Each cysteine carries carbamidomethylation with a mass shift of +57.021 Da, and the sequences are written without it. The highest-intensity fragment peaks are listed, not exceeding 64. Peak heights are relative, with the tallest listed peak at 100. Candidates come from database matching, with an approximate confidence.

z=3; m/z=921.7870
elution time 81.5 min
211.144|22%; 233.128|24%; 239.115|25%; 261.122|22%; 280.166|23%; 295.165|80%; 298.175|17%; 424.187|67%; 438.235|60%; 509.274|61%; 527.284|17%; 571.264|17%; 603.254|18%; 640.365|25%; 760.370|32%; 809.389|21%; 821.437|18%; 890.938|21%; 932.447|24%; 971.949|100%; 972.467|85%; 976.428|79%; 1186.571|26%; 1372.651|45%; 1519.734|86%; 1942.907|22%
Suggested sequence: THSYNK[GG]MPLSVFPYYPSLGTALY
Estimated confidence: 0.90
Modifications: a diglycine remnant of ubiquitin on K6
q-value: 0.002
Measured neutral mass: 2762.339 Da
Specificity: one end was not made by the enzyme
Assignments: 295.165 -> y2; 821.437 -> y8; 239.115 -> b2; 603.254 -> b5; 976.428 -> b7; 1186.571 -> b9; 1372.651 -> b11; 1519.734 -> b12; 760.370 -> b12^2; 1942.907 -> b15; 971.949 -> b15^2; 211.144 -> internal PL; 233.128 -> internal PY-CO; 261.122 -> internal PY; 280.166 -> internal PLS-H2O; 298.175 -> internal PLS; 424.187 -> internal PYY; 527.284 -> internal PSLGTA

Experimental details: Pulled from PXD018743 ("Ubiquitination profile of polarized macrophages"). Origin (species): Mus musculus. Sample details: material: macrophages; treatment: lipopolysaccharide; extract: K-ε-GG ubiquitin remnant peptide enrichment. The peptides result from digestion with trypsin. Peptides were fragmented with HCD and the spectra were recorded on Q Exactive.